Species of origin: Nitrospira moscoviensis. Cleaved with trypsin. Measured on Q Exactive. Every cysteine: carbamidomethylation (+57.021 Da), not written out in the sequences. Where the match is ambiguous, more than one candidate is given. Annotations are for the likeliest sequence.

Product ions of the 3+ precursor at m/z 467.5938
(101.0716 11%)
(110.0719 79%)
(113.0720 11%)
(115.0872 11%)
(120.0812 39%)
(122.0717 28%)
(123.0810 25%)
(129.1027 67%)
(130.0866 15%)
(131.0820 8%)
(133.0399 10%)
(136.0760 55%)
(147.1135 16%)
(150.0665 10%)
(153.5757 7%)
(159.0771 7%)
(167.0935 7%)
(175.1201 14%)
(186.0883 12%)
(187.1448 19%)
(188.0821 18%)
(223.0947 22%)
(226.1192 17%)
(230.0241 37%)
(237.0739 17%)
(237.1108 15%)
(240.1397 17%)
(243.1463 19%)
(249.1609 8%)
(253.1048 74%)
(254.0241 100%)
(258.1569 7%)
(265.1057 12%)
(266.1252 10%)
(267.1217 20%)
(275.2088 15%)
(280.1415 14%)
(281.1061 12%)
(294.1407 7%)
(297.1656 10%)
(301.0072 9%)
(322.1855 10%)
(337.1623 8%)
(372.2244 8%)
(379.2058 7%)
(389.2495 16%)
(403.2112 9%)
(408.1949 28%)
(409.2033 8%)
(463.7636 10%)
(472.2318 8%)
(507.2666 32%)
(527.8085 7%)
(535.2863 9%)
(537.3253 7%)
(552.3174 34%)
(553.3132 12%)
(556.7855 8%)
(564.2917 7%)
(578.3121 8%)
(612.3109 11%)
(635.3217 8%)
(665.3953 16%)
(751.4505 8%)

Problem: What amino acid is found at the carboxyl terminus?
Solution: K = lysine.

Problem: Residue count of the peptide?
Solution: It has 13 residues.

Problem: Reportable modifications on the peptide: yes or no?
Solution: The answer is no.

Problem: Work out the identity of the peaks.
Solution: 147.1135 [y(1)]; 275.2088 [y(2)]; 389.2495 [y(3)]; 552.3174 [y(4)]; 665.3953 [y(5)]; 280.1415 [b(3)]; 408.1949 [b(4)]; 507.2666 [b(5)]; 578.3121 [b(6)]; 635.3217 [b(7)]; 129.1027 [y(1)-H2O]; 130.0866 [y(1)-NH3]; 372.2244 [y(3)-NH3]; 535.2863 [y(4)-NH3]; 115.0872 [a(2)]; 337.1623 [int. AHQ]; 101.0716 [Q immonium]; 110.0719 [H immonium]; 136.0760 [Y immonium]

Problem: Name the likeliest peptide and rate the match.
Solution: AAHQVAGTLYNKK
Est. probability: 0.99

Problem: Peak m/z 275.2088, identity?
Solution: Peak m/z 275.2088 -> y(2): the last 2 residues (KK), charge 1+.

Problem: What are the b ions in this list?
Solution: b3, b4, b5, b6 and b7.

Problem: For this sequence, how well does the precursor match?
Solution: Compared with the calculated m/z (467.5930), the error amounts to +1.7 ppm.